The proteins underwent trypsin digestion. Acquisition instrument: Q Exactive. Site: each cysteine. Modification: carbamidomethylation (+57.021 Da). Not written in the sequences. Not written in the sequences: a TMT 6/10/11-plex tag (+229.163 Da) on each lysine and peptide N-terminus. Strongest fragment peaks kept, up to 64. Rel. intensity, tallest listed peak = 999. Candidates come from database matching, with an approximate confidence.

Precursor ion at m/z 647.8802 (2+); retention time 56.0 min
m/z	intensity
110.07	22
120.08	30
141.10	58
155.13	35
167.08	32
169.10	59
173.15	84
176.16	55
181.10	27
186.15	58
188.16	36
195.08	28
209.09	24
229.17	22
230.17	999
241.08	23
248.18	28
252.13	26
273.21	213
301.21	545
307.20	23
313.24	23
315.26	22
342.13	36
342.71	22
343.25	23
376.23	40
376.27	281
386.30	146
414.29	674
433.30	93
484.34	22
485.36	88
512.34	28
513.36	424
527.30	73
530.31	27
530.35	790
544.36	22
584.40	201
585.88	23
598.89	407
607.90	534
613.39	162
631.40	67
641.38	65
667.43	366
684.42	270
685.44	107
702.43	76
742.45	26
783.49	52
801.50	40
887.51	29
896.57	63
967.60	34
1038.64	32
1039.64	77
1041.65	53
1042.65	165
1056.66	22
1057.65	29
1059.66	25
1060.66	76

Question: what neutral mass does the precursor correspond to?
Mass (neutral) 1293.746 Da, computed as (m/z − 1.00728) × 2.

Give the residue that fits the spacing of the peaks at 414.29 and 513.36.
For a gap of 99.07, the match is valine (V), with residue mass 99.07.

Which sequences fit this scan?
ALVAT[Phospho]PGK
Estimated probability: 0.99
Runners-up: n/a

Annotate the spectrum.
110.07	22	?
120.08	30	?
141.10	58	?
155.13	35	?
167.08	32	?
169.10	59	?
173.15	84	?
176.16	55	?
181.10	27	?
186.15	58	?
188.16	36	?
195.08	28	?
209.09	24	?
229.17	22	?
230.17	999	tag ion
241.08	23	?
248.18	28	?
252.13	26	?
273.21	213	a1
301.21	545	b1
307.20	23	y4-H3PO4^2
313.24	23	?
315.26	22	?
342.13	36	?
342.71	22	y5-H3PO4^2
343.25	23	?
376.23	40	?
376.27	281	y1
386.30	146	a2
414.29	674	b2
433.30	93	y2
484.34	22	?
485.36	88	a3
512.34	28	y3-H2O
513.36	424	b3
527.30	73	?
530.31	27	?
530.35	790	y3
544.36	22	?
584.40	201	b4
585.88	23	?
598.89	407	p-H3PO4^2
607.90	534	?
613.39	162	y4-H3PO4
631.40	67	?
641.38	65	?
667.43	366	b5-H3PO4
684.42	270	y5-H3PO4
685.44	107	?
702.43	76	?
742.45	26	?
783.49	52	y6-H3PO4
801.50	40	?
887.51	29	?
896.57	63	y7-H3PO4
967.60	34	?
1038.64	32	?
1039.64	77	?
1041.65	53	?
1042.65	165	?
1056.66	22	?
1057.65	29	?
1059.66	25	?
1060.66	76	?

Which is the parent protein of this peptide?
Nucleolin (NCL, P19338), residues 117 to 124.